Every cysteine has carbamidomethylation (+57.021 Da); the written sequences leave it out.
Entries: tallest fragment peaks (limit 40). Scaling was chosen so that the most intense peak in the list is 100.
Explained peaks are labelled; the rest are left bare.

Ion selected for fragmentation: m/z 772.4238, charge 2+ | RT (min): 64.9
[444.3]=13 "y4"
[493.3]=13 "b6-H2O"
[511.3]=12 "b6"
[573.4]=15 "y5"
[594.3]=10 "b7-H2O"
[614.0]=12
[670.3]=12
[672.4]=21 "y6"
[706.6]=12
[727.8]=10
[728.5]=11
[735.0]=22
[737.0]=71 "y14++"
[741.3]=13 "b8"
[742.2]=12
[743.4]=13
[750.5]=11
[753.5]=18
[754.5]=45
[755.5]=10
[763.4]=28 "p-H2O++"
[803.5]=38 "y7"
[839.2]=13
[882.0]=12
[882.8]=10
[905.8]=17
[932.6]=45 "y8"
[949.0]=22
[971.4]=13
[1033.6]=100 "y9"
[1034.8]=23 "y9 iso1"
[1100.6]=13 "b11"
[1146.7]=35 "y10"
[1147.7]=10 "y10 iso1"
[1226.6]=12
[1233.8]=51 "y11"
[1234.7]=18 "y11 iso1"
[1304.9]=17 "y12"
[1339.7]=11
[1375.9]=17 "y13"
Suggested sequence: APAASLTEMVEAILK (prob. 99%)
Modifications: none; Intensity explained: 65%; Bond coverage: 11 of 14; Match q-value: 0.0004; Source protein: Malate dehydrogenase (mdh, P49814); Taxon: Bacillus subtilis; Precursor neutral mass: 1542.833 Da

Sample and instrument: This sample is of Bacillus subtilis subsp. subtilis str. 168 origin. Sample details: strain: 168 trp+; material: cells (intracellular proteins); extract: Lys-C digest; method: LTQ Orbitrap Elite, CID. Precursors were fragmented using CID. MS2 resolution: low (0.5 m/z tolerance).